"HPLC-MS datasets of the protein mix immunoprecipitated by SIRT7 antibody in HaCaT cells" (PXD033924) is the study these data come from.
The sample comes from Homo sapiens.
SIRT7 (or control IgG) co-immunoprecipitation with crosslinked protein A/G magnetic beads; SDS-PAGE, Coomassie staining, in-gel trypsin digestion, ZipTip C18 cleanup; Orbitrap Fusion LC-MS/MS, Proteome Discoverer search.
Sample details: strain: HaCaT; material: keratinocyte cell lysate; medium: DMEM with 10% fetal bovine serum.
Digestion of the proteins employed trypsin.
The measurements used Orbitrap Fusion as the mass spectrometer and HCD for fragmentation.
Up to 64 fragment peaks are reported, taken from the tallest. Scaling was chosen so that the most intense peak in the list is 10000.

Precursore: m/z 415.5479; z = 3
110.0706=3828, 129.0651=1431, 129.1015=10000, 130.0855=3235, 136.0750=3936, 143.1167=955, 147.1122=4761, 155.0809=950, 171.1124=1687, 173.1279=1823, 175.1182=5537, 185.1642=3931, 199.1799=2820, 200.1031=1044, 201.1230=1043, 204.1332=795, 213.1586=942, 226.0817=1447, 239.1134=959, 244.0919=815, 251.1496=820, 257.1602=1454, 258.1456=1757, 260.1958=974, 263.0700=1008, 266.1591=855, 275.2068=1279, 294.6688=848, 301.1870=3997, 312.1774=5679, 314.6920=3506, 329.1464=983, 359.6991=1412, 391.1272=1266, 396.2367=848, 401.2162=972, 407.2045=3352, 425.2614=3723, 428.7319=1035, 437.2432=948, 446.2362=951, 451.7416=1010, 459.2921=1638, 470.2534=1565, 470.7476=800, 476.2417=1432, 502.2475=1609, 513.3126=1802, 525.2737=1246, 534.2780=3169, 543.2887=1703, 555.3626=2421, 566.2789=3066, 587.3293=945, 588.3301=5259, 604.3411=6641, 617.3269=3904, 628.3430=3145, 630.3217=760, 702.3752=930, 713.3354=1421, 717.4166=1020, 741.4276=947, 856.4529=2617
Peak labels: 110.07 is imm. H, 129.10 is y1-H2O, 130.09 is y1-NH3, 143.12 is a2, 147.11 is y1, 171.11 is b2, 257.16 is y4++, 275.21 is y2, 391.13 is internal GAM(+15.99)D, 428.73 is y7++, 502.25 is y8++, 513.31 is y4, 534.28 is y10-CH4SO++, 566.28 is y10++, 628.34 is y5, 741.43 is y6, 856.45 is y7
Candidate: LGAM(+15.99)DIDTHKK
Estimated confidence: very strong
Chemical formula: C52H89N15O18S
Monoisotopic mass: 1243.6231 Da
Intensity explained: 33%
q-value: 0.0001
Protein: WD repeat-containing protein 43 (WDR43, Q15061)
Organism: Homo sapiens
Residues the ladder does not order: T8-H9